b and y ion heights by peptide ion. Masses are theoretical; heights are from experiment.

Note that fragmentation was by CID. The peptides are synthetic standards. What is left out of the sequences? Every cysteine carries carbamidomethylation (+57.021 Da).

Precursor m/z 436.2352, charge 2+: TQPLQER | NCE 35
175.12 1 y_1
230.11 37 b_2
273.16 1 y_4 2+
304.16 1 y_2
321.68 6 y_5 2+
327.17 1 b_3
385.71 1 y_6 2+
432.22 1 y_3
545.30 1 y_4
568.31 4 b_5
642.36 100 y_5
697.35 1 b_6
770.42 1 y_6

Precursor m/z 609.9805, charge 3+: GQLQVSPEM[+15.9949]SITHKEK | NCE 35
186.09 6 b_2
271.16 1 y_4 2+
276.16 1 y_2
299.17 6 b_3
378.22 1 y_6 2+
404.25 1 y_3
421.74 1 y_7 2+
427.23 3 b_4
495.26 1 y_8 2+
526.30 8 b_5
541.31 1 y_4
559.78 1 y_9 2+
613.33 1 b_6
642.36 2 y_5
651.82 49 y_11 2+
701.36 55 y_12 2+
710.38 1 b_7
712.85 1 b_13 2+
755.44 1 y_6
765.39 56 y_13 2+
821.93 100 y_14 2+
839.43 1 b_8
841.41 2 b_15 2+
842.47 1 y_7
986.46 1 b_9
989.51 1 y_8
1073.49 1 b_10
1186.58 1 b_11
1215.60 1 y_10
1287.62 1 b_12
1302.64 1 y_11
1401.70 1 y_12

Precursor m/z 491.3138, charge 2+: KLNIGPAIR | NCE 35
175.12 5 y_1
235.16 1 b_4 2+
242.19 8 b_2
263.67 1 b_5 2+
288.20 1 y_2
312.20 1 b_6 2+
313.70 1 y_6 2+
356.23 5 b_3
359.24 1 y_3
370.72 1 y_7 2+
404.26 1 b_8 2+
427.27 2 y_8 2+
456.29 21 y_4
469.31 16 b_4
513.31 87 y_5
526.33 5 b_5
623.39 1 b_6
626.40 27 y_6
694.42 3 b_7
740.44 100 y_7
807.51 10 b_8
853.53 64 y_8